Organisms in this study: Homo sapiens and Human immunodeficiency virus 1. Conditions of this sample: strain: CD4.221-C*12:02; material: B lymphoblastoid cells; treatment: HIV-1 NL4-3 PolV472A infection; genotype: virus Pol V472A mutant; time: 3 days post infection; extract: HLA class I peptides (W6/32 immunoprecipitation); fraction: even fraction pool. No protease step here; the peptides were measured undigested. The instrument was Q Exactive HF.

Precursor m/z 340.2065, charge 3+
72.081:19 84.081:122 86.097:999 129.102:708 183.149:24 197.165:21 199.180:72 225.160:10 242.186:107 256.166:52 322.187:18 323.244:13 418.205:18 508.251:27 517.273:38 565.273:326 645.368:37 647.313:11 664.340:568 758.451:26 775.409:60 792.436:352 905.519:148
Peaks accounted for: 72.081: Imm-V, 84.081: Imm-K-NH3, 86.097: Imm-L/I, 199.180: a2, 242.186: internal IK, 322.187: y2, 508.251: y4, 565.273: y5, 647.313: y6-NH3, 664.340: y6, 775.409: y7-NH3, 792.436: y7, 905.519: y8
Matches:
1) IIKVGGERF (firm)
Modified residues: none
Intensity explained: 75%
Bonds covered: 6 of 8
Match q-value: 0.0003
Organism: Homo sapiens